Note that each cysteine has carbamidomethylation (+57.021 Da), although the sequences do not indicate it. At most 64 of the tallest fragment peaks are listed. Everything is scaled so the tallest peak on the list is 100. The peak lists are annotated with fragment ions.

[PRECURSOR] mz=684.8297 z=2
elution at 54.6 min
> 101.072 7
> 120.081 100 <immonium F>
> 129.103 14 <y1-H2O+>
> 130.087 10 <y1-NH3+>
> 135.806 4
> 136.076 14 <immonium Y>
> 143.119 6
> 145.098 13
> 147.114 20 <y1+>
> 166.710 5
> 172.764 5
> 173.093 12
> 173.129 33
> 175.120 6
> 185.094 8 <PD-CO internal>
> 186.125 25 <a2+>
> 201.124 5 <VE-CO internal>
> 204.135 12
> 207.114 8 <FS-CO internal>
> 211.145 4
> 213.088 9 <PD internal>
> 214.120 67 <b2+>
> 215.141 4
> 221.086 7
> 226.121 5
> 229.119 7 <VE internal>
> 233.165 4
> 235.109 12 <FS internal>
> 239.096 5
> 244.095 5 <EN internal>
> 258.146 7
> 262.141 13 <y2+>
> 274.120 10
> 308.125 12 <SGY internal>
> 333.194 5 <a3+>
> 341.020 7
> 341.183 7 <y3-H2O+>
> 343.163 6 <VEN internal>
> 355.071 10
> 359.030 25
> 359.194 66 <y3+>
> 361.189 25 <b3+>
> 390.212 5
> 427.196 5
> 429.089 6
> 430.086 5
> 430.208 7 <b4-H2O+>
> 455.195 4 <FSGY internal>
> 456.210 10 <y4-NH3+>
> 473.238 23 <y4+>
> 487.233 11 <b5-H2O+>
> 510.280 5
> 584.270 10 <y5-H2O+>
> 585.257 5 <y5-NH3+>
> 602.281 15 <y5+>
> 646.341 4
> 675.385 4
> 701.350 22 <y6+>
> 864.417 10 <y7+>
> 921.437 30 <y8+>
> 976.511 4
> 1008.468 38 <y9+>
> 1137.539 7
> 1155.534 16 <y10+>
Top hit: [Carbamyl]-GIFSGYVENPDK (0.99)
Molecular formula: C61H89N15O21
Monoisotopic mass: 1367.6357 Da
Precursor error: +6.6 ppm
Source protein: Acyl-coenzyme A synthetase ACSM2B, mitochondrial (ACSM2B, Q68CK6)
Position in protein: 421-432
Order not fixed by the main ion series: G1-I2

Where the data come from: The sample was taken from Homo sapiens. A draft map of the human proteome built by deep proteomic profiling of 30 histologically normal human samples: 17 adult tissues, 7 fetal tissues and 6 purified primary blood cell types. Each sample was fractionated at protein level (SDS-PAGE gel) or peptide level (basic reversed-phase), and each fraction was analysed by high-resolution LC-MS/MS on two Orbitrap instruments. The sample: clinical group: histologically normal; time: adult; material: liver; extract: basic reversed-phase peptide fractionation; method: basic reversed-phase fractionation, LTQ Orbitrap Velos; fraction: 07. Frag. method: HCD.